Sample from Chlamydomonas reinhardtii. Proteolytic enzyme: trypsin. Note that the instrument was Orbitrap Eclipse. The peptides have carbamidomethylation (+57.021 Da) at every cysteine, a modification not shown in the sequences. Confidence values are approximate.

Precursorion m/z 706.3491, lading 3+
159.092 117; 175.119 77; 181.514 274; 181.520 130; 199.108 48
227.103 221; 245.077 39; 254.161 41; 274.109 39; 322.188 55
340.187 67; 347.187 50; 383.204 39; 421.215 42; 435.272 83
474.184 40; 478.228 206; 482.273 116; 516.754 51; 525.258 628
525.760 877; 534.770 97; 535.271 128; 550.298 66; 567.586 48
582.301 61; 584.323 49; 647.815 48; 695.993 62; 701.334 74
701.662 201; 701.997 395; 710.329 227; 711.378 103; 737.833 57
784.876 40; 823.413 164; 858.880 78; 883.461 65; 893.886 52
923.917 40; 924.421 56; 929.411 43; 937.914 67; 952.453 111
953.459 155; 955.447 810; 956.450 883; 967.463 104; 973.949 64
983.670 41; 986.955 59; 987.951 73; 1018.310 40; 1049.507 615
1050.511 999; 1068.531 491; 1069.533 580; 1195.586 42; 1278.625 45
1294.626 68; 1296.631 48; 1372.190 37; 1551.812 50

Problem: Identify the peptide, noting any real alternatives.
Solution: RPEVTQEDLPEICDIFR
ID confidence: near certain, 99%

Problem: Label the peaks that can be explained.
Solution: y1 = 175.12 | internal PE-CO = 199.11 | internal PE = 227.10 | internal ED = 245.08 | b2 = 254.16 | y2 = 322.19 | internal LPE = 340.19 | b6-H2O++ = 347.19 | b3 = 383.20 | y3 = 435.27 | internal TQED = 474.18 | b8++ = 478.23 | b4 = 482.27 | y8++ = 525.26 | b9-H2O++ = 525.76 | b9++ = 534.77 | b9++ isotope = 535.27 | y4 = 550.30 | b11++ = 647.82 | y5 = 710.33 | b6 = 711.38 | y6 = 823.41 | y7 = 952.45 | b8 = 955.45 | b8 isotope = 956.45 | y8 = 1049.51 | b9 = 1068.53 | b9 isotope = 1069.53 | b11 = 1294.63

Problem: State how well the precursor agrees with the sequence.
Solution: The calculated value is m/z 706.3492, and the resulting error is -0.2 ppm.

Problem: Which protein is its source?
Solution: Uncharacterized protein (CHLRE_02g084150v5, A0A2K3E0P6), residues 1344 to 1360.

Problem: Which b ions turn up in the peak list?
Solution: b2, b3, b4, b6, b8, b9 and b11.